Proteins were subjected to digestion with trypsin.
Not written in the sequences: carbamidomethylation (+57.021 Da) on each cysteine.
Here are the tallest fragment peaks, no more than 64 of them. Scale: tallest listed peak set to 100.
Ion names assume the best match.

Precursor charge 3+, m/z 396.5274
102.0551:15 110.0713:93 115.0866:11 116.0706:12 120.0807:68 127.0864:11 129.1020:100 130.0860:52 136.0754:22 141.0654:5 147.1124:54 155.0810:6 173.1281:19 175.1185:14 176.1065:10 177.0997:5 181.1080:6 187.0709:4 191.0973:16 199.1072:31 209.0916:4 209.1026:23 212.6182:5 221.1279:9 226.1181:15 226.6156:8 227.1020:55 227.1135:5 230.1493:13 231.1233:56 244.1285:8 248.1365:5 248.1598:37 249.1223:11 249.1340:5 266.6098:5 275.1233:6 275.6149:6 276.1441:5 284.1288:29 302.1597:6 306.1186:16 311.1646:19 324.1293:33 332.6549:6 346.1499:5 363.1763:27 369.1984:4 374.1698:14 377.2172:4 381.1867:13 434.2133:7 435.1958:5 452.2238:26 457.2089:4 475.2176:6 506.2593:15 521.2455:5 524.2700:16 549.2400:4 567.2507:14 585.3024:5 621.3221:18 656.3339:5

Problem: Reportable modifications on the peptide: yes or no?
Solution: No modification to report.

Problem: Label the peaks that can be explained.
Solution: 147.1124 (y1+ +K), 248.1598 (y2+ +T), 524.2700 (y4+ +EF), 621.3221 (y5+ +P), 311.1646 (y5++), 244.1285 (b2+ +DK), 381.1867 (b3+ +H), 191.0973 (b3++), 452.2238 (b4+ +A), 226.6156 (b4++), 567.2507 (b5+ +D), 284.1288 (b5++), 332.6549 (b6++ +P), 129.1020 (y1-H2O+), 130.0860 (y1-NH3+), 230.1493 (y2-H2O+), 116.0706 (y2-NH3++), 377.2172 (y3-H2O+), 506.2593 (y4-H2O+), 302.1597 (y5-H2O++), 226.1181 (b2-H2O+), 227.1020 (b2-NH3+), 363.1763 (b3-H2O+), 434.2133 (b4-H2O+), 435.1958 (b4-NH3+), 549.2400 (b5-H2O+), 275.1233 (b5-H2O++), 275.6149 (b5-NH3++), 181.1080 (internal-HA-CO), 187.0709 (internal-AD), 209.1026 (internal-HA), 221.1279 (internal-FT-CO), 249.1223 (internal-FT), 324.1293 (internal-HAD), 374.1698 (internal-PEF), 475.2176 (internal-PEFT), 102.0551 (imm E), 110.0713 (imm H), 120.0807 (imm F)

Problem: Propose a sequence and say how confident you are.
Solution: {"DKHADPEFTK": "high"}

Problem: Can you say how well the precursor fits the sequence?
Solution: From the calculated m/z, 396.5279, an error of -1.2 ppm follows.